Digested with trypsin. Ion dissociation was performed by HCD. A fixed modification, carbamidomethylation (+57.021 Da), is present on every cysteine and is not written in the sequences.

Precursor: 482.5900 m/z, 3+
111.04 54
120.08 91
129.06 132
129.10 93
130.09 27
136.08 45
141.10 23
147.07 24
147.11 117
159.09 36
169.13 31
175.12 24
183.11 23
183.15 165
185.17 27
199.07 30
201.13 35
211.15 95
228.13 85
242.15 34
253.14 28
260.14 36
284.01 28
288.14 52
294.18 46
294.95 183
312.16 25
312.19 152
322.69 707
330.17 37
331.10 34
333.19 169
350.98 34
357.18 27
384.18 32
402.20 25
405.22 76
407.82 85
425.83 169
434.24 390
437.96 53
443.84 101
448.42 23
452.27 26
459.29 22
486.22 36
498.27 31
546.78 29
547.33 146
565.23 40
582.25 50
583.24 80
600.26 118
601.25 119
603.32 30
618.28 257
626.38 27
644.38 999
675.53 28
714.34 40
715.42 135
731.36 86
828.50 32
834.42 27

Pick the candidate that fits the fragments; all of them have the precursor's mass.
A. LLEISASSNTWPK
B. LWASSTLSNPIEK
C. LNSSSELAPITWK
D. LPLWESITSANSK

Choice C, LNSSSELAPITWK.

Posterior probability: 90%
Labelled peaks:
  129.10 y1-H2O
  130.09 y1-NH3
  147.11 y1
  159.09 W immonium
  183.15 int PI-CO
  211.15 int PI
  228.13 b2
  260.14 int TW-CO
  288.14 int TW
  294.18 int PIT-H2O
  312.19 int PIT
  322.69 y5++
  330.17 int SEL
  333.19 y2
  384.18 b4-H2O
  402.20 b4
  434.24 y3
  498.27 int PITW
  547.33 y4
  600.26 b6-H2O
  601.25 b6-NH3
  618.28 b6
  644.38 y5
  715.42 y6
  731.36 b7
  828.50 y7